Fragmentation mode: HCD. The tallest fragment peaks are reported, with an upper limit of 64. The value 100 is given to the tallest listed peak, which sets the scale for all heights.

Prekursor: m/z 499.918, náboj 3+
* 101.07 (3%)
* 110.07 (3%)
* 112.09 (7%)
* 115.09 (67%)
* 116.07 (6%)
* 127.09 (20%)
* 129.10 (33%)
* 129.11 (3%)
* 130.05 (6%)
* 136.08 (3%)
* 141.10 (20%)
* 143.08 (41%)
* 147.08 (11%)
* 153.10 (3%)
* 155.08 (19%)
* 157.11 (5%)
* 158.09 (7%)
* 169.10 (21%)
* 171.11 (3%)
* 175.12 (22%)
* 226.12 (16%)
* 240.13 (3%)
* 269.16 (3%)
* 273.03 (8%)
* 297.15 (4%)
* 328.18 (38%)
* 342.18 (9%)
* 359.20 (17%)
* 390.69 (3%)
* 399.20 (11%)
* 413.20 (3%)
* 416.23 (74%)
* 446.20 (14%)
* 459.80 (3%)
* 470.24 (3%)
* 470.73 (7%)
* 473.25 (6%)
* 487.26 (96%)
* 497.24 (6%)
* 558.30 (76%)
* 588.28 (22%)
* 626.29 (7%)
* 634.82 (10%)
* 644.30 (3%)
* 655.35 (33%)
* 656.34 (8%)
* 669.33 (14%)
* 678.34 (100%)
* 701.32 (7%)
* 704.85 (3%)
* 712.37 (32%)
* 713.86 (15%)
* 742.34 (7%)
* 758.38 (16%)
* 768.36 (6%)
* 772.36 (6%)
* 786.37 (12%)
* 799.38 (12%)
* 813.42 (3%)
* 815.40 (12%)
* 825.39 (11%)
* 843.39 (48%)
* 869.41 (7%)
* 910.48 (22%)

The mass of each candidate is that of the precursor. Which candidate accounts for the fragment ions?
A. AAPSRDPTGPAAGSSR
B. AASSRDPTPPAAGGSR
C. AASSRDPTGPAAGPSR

AASSRDPTGPAAGPSR (C). Ion types: b and y; matched: 5 for A, 11 for B and 19 for C.

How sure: 0.99
Annotation: 112.09 [imm(R-NH3)]; 115.09 [a2]; 127.09 [int GP-CO]; 129.11 [imm(R)]; 141.10 [int PA-CO]; 143.08 [b2]; 155.08 [int GP]; 157.11 [y1-H2O]; 158.09 [y1-NH3]; 169.10 [int PA]; 175.12 [y1]; 226.12 [int GPA]; 240.13 [int PAA]; 297.15 [int GPAA]; 328.18 [y7++]; 342.18 [y3-NH3]; 359.20 [y3]; 399.20 [y4-NH3]; 413.20 [b9-H2O++]; 416.23 [y4]; 446.20 [int SSRD]; 470.24 [y5-NH3]; 470.73 [b10++]; 473.25 [b5]; 487.26 [y5]; 497.24 [b11-H2O++]; 558.30 [y6]; 588.28 [b6]; 634.82 [y13++]; 655.35 [y7]; 669.33 [y14-H2O++]; 678.34 [y14++]; 704.85 [y15-H2O++]; 712.37 [y8]; 713.86 [y15++]; 758.38 [a8]; 768.36 [b8-H2O]; 786.37 [b8]; 813.42 [y9]; 815.40 [a9]; 825.39 [b9-H2O]; 843.39 [b9]; 910.48 [y10]